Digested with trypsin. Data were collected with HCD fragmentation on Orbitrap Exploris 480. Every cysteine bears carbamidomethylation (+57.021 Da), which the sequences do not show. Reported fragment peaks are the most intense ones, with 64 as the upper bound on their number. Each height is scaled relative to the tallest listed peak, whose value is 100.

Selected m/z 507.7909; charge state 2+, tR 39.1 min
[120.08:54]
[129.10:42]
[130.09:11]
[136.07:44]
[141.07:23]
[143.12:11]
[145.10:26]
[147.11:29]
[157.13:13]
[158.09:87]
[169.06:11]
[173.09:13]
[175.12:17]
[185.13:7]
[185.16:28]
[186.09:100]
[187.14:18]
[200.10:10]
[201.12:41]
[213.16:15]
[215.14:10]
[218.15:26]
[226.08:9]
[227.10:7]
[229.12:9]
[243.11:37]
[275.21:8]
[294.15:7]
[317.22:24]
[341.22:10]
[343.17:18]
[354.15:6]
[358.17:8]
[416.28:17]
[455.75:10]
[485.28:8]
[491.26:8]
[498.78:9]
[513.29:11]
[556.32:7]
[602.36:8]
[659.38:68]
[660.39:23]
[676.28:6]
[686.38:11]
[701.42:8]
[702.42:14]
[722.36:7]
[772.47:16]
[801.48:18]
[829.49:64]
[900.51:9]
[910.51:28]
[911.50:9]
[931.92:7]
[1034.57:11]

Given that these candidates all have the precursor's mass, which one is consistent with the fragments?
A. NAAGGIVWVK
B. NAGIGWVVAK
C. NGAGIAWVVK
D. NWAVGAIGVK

Result: B, NAGIGWVVAK. Totals of matched b and y ions: 4 for A, 11 for B, 5 for C and 3 for D.

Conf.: secure, 99%
Ions assigned:
  129.10 y1-18
  130.09 y1-17
  147.11 y1
  158.09 a2
  169.06 b2-17
  186.09 b2
  201.12 y2-17
  218.15 y2
  226.08 b3-17
  243.11 b3
  317.22 y3
  343.17 internal GWV
  416.28 y4
  498.78 parent-18^2
  602.36 y5
  659.38 y6
  772.47 y7
  829.49 y8
  900.51 y9